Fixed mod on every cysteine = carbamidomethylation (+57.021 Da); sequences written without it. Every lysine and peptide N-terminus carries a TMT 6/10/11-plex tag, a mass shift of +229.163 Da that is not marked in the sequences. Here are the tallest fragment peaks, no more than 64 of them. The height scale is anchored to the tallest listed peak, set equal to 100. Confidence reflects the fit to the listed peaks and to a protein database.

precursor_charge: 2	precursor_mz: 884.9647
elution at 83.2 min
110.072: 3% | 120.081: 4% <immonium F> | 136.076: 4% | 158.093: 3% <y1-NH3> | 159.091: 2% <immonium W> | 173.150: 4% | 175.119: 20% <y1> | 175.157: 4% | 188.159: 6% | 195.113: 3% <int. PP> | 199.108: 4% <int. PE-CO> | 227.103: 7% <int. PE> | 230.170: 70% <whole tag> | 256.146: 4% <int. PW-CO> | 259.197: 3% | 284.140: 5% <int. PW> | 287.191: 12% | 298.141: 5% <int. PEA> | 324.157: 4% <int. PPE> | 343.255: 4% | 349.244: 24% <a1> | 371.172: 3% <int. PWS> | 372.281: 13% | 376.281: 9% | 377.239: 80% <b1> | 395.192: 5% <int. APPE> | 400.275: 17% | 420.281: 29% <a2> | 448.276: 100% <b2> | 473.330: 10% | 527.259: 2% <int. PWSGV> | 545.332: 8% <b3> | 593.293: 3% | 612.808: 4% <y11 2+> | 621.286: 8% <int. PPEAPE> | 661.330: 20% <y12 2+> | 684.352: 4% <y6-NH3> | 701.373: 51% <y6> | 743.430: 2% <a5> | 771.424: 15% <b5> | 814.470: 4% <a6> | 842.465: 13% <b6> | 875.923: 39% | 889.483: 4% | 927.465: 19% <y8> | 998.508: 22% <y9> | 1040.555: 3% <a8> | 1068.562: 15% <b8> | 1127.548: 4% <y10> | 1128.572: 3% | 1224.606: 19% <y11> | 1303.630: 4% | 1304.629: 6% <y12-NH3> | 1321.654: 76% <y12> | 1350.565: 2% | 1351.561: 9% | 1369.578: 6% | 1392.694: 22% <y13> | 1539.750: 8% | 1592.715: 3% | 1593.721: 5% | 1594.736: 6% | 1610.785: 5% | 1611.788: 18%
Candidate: FAPPEAPEPWSGVR (confident)
Calculated mass: 1767.9147 Da; Precursor error: +0.1 ppm; Explained intensity: 77%; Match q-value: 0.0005; Precursor neutral mass: 1767.915 Da; Order taken from the database: P7-E8, P9-V13

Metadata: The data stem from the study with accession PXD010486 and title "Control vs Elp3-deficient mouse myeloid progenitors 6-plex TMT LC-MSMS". This sample is of Mus musculus origin. FACS-sorted Lin- Sca1- Kit+ cells; RIPA lysis, methanol-chloroform precipitation, TCEP/iodoacetamide, trypsin; TMT 6-plex labelling, offline C18 reversed-phase fractionation into 10 pools; nanoLC C18, Q Exactive Plus, top-20 DDA HCD. Recorded for this sample: material: bone marrow myeloid progenitor cells (Lineage- Sca1- Kit+); genotypes mixed: control (Elp3 floxed) and Elp3-deficient (Elp3 floxed vav-iCre), 3 each. Digestion of the proteins employed trypsin.